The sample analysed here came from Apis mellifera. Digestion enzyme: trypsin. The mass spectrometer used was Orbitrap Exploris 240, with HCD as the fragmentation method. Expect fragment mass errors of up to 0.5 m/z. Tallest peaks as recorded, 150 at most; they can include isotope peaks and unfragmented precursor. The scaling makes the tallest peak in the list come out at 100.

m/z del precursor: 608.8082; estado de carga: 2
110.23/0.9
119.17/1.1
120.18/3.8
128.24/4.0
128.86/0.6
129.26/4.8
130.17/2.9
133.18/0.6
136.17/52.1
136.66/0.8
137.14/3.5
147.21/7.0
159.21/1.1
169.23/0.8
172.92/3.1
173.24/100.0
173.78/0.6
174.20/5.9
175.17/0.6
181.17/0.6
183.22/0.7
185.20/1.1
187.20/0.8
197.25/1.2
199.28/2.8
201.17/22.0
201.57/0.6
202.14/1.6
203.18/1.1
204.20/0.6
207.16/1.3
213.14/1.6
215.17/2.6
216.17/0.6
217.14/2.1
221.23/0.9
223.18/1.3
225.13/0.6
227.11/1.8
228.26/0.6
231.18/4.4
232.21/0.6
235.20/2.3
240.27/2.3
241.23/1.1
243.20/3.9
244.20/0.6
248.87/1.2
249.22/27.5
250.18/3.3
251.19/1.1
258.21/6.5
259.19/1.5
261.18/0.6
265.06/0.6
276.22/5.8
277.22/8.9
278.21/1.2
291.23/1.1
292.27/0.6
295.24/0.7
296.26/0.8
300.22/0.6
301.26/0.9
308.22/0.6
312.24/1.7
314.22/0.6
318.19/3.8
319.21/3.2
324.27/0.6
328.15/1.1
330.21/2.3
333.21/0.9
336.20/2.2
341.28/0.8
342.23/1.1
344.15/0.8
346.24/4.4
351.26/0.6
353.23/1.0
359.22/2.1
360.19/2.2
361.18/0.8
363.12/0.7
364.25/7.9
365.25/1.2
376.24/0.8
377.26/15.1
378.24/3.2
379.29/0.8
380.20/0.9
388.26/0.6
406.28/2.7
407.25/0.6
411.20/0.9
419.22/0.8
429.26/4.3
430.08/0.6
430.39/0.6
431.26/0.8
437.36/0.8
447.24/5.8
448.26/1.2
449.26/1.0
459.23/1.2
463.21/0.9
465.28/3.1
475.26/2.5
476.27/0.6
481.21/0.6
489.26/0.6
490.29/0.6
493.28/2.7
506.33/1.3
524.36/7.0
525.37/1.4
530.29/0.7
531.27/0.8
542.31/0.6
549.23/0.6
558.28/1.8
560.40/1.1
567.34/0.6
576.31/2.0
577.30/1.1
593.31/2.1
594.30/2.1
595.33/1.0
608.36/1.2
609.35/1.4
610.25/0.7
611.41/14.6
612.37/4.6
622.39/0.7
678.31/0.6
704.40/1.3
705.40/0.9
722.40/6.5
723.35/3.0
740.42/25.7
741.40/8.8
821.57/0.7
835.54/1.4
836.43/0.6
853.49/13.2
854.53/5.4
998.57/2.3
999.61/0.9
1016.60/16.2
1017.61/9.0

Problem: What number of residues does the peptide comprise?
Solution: 10 residues long.

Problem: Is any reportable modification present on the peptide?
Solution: Negative.

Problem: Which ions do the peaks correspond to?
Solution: y1 +K (147.21), y2 +E (276.22), y3 +T (377.26), y4 +F (524.36), y5 +S (611.41), y6 +E (740.42), y7 +I (853.49), y8 +Y (1016.60), b2 +SI (201.17), b3 +Y (364.25), y1-H2O (129.26), y2-H2O (258.21), y3-H2O (359.22), y3-NH3 (360.19), y5-H2O (593.31), y6-H2O (722.40), y8-H2O (998.57), b3-H2O (346.24), a2 (173.24), a3 (336.20), imm(F) (120.18), imm(Y) (136.17), b3 isotope (365.25), y3 isotope (378.24), y4 isotope (525.37), y5 isotope (612.37), y6 isotope (741.40), y7 isotope (854.53), y8-H2O isotope (999.61), y8 isotope (1017.61)

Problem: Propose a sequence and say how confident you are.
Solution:
- SIYIESFTEK	99%

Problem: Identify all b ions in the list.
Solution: b2 and b3.